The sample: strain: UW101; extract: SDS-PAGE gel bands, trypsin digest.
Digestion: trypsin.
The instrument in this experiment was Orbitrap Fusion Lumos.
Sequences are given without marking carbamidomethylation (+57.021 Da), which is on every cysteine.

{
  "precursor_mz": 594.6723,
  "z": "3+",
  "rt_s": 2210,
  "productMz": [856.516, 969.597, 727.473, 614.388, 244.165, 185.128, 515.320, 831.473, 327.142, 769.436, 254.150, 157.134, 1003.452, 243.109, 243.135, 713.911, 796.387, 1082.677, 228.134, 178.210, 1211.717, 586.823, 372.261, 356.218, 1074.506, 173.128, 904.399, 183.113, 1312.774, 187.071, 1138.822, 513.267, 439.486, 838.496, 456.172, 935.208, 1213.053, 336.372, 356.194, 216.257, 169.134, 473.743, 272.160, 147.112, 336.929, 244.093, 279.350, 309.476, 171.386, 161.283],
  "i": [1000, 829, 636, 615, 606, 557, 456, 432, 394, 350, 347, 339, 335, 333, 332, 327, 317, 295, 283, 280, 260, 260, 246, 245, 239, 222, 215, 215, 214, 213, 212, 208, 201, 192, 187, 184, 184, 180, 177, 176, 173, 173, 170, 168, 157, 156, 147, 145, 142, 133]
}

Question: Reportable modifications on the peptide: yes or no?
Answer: Yes, this peptide has methylation on E12.

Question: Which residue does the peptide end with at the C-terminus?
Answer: Lysine (K).

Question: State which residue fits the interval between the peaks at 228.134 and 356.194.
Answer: Spacing 128.060 -> glutamine (Q), residue mass 128.059.

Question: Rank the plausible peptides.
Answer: LNQNTEIIELVE(+14.02)KPK
Certainty: 90%

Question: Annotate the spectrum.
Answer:
ion	m/z
y1	147.112
b2	228.134
int(NQ)	243.109
int(EI)	243.135
y2	244.165
int(E(+14.02)K-H2O)	254.150
int(E(+14.02)K)	272.160
b3	356.194
int(EII)	356.218
y3	372.261
y4	515.320
y5	614.388
y12^2+	713.911
y6	727.473
b7-NH3	796.387
y7-H2O	838.496
y7	856.516
y8	969.597
y9	1082.677
y10	1211.717
y11	1312.774

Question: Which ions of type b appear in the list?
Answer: b2 and b3.

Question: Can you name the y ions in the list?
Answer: y1, y2, y3, y4, y5, y6, y7, y8, y9, y10, y11 and y12.